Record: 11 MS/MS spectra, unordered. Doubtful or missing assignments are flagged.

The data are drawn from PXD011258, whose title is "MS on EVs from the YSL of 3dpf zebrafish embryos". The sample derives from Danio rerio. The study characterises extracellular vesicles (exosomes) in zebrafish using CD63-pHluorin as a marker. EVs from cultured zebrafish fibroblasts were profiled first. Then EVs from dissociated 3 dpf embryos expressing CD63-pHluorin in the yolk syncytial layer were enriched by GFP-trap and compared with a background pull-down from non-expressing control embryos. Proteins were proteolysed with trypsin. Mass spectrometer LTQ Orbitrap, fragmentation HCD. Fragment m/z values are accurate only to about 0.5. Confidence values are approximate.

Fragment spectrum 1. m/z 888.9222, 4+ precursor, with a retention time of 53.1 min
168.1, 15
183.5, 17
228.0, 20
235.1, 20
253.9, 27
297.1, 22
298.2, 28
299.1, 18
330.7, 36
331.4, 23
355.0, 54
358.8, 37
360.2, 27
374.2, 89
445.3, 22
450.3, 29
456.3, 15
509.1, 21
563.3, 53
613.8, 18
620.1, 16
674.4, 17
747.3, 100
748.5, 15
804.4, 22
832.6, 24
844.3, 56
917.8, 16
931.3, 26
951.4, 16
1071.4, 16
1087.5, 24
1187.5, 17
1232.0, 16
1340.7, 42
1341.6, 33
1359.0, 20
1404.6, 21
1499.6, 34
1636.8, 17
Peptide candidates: unidentified

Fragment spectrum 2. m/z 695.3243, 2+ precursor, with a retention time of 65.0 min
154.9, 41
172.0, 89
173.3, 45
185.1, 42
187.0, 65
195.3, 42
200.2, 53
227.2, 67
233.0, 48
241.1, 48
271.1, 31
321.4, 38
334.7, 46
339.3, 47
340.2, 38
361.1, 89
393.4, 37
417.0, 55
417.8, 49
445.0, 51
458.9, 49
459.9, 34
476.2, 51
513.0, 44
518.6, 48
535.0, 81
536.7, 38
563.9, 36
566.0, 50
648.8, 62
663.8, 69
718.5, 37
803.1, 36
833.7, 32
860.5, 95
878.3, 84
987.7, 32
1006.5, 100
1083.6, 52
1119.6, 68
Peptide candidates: not identified

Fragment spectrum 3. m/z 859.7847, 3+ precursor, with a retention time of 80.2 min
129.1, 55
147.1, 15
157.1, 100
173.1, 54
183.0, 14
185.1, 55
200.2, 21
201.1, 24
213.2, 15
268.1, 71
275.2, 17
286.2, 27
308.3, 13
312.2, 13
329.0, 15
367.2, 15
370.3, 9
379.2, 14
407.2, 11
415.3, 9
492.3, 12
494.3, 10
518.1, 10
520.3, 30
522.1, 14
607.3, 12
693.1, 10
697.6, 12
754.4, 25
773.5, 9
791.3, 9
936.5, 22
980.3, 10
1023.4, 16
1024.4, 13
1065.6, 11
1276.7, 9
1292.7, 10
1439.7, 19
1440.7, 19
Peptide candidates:
- AITVFSPDGHLFQVEYAQEAVKK (0.99)
Theoretical neutral mass: 2576.3275 Da
Mass error: +1.9 ppm
Share of listed intensity explained: 55%
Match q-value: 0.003
Source protein: Proteasome subunit alpha type (psma8, Q6P0I2)
Residues: 8-30
Residues the ladder does not order: A1-I2, V4-F5, P7-L11, Q13-V14, A17-V21
Explained peaks:
| m/z | ion |
|---|---|
| 129.1 | y(1)-H2O |
| 147.1 | y(1) |
| 157.1 | a(2) |
| 185.1 | b(2) |
| 268.1 | b(3)-H2O |
| 275.2 | y(2) |
| 286.2 | b(3) |
| 367.2 | b(4)-H2O |
| 773.5 | y(7) |
| 936.5 | y(8) |
| 980.3 | y(17)(2+) |
| 1023.4 | y(18)(2+) |
| 1065.6 | y(9) |
| 1292.7 | y(11) |
| 1439.7 | y(12) |
| 1440.7 | y(12)+i |

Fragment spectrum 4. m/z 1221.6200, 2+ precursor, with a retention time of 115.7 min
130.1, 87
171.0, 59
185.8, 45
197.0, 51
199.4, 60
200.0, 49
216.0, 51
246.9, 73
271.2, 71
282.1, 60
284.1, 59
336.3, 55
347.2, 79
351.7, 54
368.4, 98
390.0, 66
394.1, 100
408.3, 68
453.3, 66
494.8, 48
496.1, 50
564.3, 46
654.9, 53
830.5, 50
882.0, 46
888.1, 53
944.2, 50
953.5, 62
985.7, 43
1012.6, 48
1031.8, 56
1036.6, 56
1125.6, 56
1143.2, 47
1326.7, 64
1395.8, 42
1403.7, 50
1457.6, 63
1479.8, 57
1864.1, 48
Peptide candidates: no confident match

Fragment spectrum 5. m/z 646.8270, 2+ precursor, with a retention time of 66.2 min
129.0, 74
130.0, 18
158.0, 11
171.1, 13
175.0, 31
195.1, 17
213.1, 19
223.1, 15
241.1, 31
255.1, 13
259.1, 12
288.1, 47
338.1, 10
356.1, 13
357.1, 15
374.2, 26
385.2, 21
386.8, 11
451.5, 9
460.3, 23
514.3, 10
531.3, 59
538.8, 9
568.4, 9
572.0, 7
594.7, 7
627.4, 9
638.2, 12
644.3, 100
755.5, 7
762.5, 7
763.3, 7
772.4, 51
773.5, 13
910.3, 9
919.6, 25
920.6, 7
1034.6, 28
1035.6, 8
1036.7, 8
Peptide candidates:
- EEMMKLARER (0.98)
Theoretical neutral mass: 1291.6377 Da
Mass error: +1.4 ppm
Share of listed intensity explained: 50%
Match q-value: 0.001
Source protein: Microprocessor complex subunit DGCR8 (dgcr8, A2BEG3)
Residues: 746-755
Residues the ladder does not order: R8-E9
Explained peaks:
| m/z | ion |
|---|---|
| 158.0 | y(1)-NH3 |
| 175.0 | y(1) |
| 241.1 | b(2)-H2O |
| 259.1 | b(2) |
| 386.8 | y(6)(2+) |
| 460.3 | y(3) |
| 514.3 | y(4)-NH3 |
| 531.3 | y(4) |
| 627.4 | y(5)-NH3 |
| 644.3 | y(5) |
| 755.5 | y(6)-NH3 |
| 762.5 | b(6) |
| 772.4 | y(6) |
| 773.5 | y(6)+i |
| 1034.6 | y(8) |
| 1035.6 | y(8)+i |

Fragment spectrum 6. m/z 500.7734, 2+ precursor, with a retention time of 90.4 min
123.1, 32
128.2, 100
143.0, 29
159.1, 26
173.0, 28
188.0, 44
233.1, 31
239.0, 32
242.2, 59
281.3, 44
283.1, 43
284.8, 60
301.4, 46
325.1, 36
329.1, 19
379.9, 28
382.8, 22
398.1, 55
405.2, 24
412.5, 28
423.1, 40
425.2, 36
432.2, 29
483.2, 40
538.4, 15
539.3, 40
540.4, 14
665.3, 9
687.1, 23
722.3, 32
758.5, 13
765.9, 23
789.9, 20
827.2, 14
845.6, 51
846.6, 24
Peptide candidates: none found

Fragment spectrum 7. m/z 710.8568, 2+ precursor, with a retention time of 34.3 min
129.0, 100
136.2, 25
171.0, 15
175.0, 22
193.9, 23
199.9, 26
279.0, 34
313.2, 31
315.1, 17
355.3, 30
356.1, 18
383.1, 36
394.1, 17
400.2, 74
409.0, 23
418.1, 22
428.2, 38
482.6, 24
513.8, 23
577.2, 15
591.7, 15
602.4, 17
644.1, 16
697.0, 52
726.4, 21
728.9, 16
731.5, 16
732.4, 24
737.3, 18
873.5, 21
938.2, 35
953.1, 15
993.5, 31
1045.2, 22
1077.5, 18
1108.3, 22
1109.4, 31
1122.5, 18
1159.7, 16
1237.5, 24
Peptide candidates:
- IAKDYVESDPAGR (0.95)
Theoretical neutral mass: 1419.6994 Da
Mass error: -0.3 ppm
Share of listed intensity explained: 29%
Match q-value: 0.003
Source protein: Macrophage-capping protein (scinlb, A5PMZ3)
Residues: 667-679
Residues the ladder does not order: I1-K3, Y5-V6, S8-D9, P10-G12
Explained peaks:
| m/z | ion |
|---|---|
| 136.2 | immonium Y |
| 175.0 | y(1) |
| 313.2 | b(3) |
| 383.1 | y(4)-NH3 |
| 400.2 | y(4) |
| 428.2 | b(4) |
| 602.4 | y(6) |
| 731.5 | y(7) |
| 993.5 | y(9) |
| 1108.3 | y(10) |

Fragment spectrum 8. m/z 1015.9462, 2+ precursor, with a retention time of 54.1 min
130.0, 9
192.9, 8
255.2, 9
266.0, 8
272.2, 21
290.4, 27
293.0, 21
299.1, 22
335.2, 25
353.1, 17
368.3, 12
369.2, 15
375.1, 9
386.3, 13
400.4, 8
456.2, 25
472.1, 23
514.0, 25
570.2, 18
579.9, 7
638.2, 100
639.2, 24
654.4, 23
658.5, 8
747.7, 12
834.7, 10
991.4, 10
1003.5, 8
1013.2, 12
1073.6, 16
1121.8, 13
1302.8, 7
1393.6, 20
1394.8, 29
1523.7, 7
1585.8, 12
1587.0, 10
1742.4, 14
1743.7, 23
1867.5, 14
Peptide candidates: unknown

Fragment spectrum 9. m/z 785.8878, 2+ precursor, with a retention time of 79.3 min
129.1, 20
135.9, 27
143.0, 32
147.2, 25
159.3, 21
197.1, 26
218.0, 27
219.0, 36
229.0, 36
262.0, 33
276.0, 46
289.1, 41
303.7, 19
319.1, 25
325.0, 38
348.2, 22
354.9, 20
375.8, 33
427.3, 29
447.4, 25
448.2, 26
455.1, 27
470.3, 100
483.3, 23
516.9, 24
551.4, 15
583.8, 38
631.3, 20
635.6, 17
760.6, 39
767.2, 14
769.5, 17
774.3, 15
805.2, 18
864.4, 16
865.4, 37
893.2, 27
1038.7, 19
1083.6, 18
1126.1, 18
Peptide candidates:
- FNNLFAGGNFAEAAK (0.60)
Explained peaks:
| m/z | ion |
|---|---|
| 147.2 | y(1) |
| 218.0 | y(2) |
| 262.0 | b(2) |
| 289.1 | y(3) |
| 348.2 | a(3) |
| 375.8 | y(7)(2+) |
| 864.4 | y(9) |

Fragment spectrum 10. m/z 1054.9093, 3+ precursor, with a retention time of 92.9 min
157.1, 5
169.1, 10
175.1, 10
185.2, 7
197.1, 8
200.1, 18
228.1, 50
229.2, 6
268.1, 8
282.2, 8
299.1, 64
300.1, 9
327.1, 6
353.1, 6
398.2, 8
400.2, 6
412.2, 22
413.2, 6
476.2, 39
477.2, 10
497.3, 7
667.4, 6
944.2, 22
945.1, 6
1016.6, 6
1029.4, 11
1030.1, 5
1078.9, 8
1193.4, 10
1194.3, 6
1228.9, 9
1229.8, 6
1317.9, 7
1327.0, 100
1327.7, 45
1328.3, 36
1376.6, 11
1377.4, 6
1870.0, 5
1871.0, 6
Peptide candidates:
- NLALVPVATQVAVPSSVGGMVRPVTGADMGIR (0.90)
Theoretical neutral mass: 3161.7053 Da
Mass error: +0.2 ppm
Share of listed intensity explained: 70%
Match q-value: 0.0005
Source protein: Sdcbp protein (sdcbp2, Q803J6)
Residues: 74-105
Residues the ladder does not order: N1-L2, P6-V7, T9-Q10, A12-V13, P14-R22, P23-D28, M29-I31
Explained peaks:
| m/z | ion |
|---|---|
| 157.1 | y(1)-H2O |
| 175.1 | y(1) |
| 200.1 | a(2) |
| 228.1 | b(2) |
| 282.2 | b(3)-NH3 |
| 299.1 | b(3) |
| 327.1 | y(3)-H2O |
| 412.2 | b(4) |
| 413.2 | b(4)+i |
| 476.2 | y(4) |
| 477.2 | y(4)+i |
| 944.2 | y(19)(2+) |
| 1016.6 | y(10) |
| 1029.4 | y(21)(2+) |
| 1078.9 | y(22)(2+) |
| 1193.4 | y(24)(2+) |
| 1228.9 | y(25)(2+) |
| 1317.9 | y(27)-H2O(2+) |
| 1327.0 | y(27)(2+) |
| 1376.6 | y(28)(2+) |
| 1870.0 | y(19)-NH3 |
| 1871.0 | y(19)-NH3+i |

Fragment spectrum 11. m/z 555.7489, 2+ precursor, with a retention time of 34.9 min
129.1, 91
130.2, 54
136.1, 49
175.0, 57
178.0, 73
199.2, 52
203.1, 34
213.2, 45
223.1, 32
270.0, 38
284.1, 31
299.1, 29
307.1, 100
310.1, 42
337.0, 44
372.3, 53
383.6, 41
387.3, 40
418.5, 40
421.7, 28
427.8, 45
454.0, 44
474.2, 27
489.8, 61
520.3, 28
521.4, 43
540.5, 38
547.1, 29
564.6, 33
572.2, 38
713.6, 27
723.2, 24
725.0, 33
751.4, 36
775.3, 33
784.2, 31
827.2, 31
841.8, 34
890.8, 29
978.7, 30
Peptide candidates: no reliable match